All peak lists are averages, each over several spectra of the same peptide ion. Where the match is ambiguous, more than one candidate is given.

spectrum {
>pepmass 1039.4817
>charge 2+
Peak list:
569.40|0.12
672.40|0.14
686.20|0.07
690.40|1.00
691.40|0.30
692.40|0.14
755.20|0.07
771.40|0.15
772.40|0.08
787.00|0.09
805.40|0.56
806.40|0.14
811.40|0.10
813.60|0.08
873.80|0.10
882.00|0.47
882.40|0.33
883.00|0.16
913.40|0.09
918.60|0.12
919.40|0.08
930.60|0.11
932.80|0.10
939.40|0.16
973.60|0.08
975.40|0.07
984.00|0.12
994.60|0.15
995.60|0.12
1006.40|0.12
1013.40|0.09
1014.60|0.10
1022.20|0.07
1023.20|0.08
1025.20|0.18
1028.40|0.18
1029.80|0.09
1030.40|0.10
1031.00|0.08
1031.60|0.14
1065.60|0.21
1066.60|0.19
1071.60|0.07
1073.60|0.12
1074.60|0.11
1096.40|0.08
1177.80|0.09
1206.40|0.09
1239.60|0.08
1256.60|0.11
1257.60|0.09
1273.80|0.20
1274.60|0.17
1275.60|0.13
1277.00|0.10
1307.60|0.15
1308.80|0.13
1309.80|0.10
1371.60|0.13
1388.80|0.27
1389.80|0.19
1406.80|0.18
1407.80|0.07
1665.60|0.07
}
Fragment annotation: 690.40 y6+, 805.40 y7+, 918.60 y8+, 1065.60 y9+, 1307.60 y11+, 1406.80 y12+, 882.00 y16++, 672.40 b7+, 771.40 b8+, 1013.40 b10+, 1273.80 b12+, 1256.60 b12-NH3+, 1371.60 b13-NH3+, 1388.80 b13+ or y12-H2O+, 691.40 y6+ iso1, 772.40 b8+ iso1, 806.40 y7+ iso1, 919.40 y8+ iso1, 1257.60 b12-NH3+ iso1, 1407.80 y12+ iso1
Interpretation: ISDPSGDVNQFIDPTTDEK
Certainty: 99%
Modifications: none
Calculated mass: 2076.9488 Da

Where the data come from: The sample was prepared from Danio rerio. Ions fragmented via CID. Fragments were measured at unit resolution, so match them within 0.5 m/z.